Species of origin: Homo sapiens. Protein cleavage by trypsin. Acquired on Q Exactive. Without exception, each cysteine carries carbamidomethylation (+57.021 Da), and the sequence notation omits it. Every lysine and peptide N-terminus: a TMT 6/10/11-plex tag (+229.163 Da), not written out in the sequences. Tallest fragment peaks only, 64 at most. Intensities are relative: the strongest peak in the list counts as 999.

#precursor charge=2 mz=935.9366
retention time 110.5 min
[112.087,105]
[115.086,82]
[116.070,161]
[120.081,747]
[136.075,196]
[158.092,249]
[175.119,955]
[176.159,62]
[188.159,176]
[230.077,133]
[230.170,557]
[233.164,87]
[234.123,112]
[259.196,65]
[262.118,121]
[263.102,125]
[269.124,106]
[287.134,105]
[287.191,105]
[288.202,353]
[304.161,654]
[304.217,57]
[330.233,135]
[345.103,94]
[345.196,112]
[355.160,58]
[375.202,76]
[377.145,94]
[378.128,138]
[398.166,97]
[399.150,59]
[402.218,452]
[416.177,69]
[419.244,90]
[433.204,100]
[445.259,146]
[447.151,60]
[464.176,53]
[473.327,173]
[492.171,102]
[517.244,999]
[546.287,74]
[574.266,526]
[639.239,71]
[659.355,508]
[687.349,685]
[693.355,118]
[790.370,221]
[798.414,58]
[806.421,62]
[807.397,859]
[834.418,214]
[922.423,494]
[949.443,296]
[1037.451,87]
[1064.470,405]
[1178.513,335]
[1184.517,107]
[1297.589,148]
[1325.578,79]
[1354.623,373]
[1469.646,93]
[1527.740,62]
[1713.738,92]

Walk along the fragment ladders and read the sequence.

Precursor m/z = 935.9366, charge = 2+, neutral mass = 1869.859 Da.

The y ladder begins at 19.018 (water plus a proton) and is read from the C-terminus:
y1 175.119: +156.101 = R
y2 304.161: +129.042 = E
y3 433.204: +129.043 = E
y4 546.287: +113.083 = L/I
y5 693.355: +147.068 = F
y6 807.397: +114.042 = N
y7 922.423: +115.026 = D
y8 1037.451: +115.028 = D
y9 1184.517: +147.066 = F
y11 1354.623: +170.106 = a gap (could be A + V, or G + L/I, in either order)
y12 1469.646: +115.023 = D
Whole peptide (MH+) minus the last y ion: 401.22 = a gap (could be D + G, after taking off the terminal +229.16, in either order)

b series from the N-terminal end, starting value H+ (1.007):
b1 287.191: +286.184 = G with the terminal +229.16
b2 402.218: +115.027 = D
b3 517.244: +115.026 = D
b4 574.266: +57.022 = G
b5 687.349: +113.083 = L/I
b6 834.418: +147.069 = F
b7 949.443: +115.025 = D
b8 1064.470: +115.027 = D
b9 1178.513: +114.043 = N
b10 1325.578: +147.065 = F

The match is GDDGIFDDNFIEER (calculated mass 1869.858 Da). Telling L from I takes more than these masses.

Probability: 99%
Annotation: {"imm. R-NH3": 112.087, "imm. F": 120.081, "y1-NH3": 158.092, "y1": 175.119, "DN internal": 230.077, "tag ion": 230.170, "NF-CO internal": 234.123, "a1": 259.196, "NF internal": 262.118, "FD internal": 263.102, "y2-NH3": 287.134, "b1": 287.191, "y2": 304.161, "DDN internal": 345.103, "NFI internal": 375.202, "DNF internal": 377.145, "FDD internal": 378.128, "b2": 402.218, "y3-NH3": 416.177, "y3": 433.204, "FDDN internal": 492.171, "b3": 517.244, "y4": 546.287, "b4": 574.266, "a5": 659.355, "b5": 687.349, "y5": 693.355, "y6-NH3": 790.370, "a6": 806.421, "y6": 807.397, "b6": 834.418, "y7": 922.423, "b7": 949.443, "y8": 1037.451, "b8": 1064.470, "b9": 1178.513, "y9": 1184.517, "a10": 1297.589, "b10": 1325.578, "y11": 1354.623, "y12": 1469.646}